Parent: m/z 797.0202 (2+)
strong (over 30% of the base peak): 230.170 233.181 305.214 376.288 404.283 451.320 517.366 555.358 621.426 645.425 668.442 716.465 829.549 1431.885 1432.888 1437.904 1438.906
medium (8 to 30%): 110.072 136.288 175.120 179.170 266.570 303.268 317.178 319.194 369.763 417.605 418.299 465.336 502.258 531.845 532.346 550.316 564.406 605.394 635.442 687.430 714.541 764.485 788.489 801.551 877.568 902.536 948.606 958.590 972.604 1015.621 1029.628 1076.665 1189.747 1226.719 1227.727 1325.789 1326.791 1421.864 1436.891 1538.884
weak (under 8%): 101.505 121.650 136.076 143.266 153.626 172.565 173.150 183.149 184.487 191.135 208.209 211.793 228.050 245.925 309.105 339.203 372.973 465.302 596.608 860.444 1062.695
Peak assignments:
| m/z | ion |
|---|---|
| 451.320 | y1 |
| 564.406 | y2 |
| 621.426 | y3 |
| 764.485 | y4 |
| 877.568 | y5 |
| 948.606 | y6 |
| 1076.665 | y7 |
| 1189.747 | y8 |
| 404.283 | b1 |
| 517.366 | b2 |
| 645.425 | b3 |
| 716.465 | b4 |
| 829.549 | b5 |
| 972.604 | b6 |
| 1029.628 | b7 |
| 376.288 | a1 |
| 801.551 | a5 |
| 305.214 | cleaved tag |
Putative peptide: [TMTpro]-VLQALE[Methyl]GLK[TMTpro] (fairly high, 90%)
PTMs: a TMTpro tag on the N-terminus, methylation on E6 and a TMTpro tag on K9; Theoretical neutral mass: 1592.0158 Da; Precursor mass error: +6.3 ppm; Matched intensity: 41%; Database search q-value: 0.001; Taxon: Homo sapiens; Neutral mass: 1592.026 Da; Stretches of unproven order: none

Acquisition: The sample originates from Homo sapiens. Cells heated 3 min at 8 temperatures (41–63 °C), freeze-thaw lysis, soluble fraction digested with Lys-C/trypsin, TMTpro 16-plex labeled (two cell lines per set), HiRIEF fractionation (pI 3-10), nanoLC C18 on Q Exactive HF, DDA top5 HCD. Sample conditions: material: cells; health: childhood B cell precursor acute lymphoblastic leukemia; extract: soluble protein after heat treatment; fraction: 57. Cleaved with trypsin. Fragmentation: HCD; instrument: Q Exactive HF.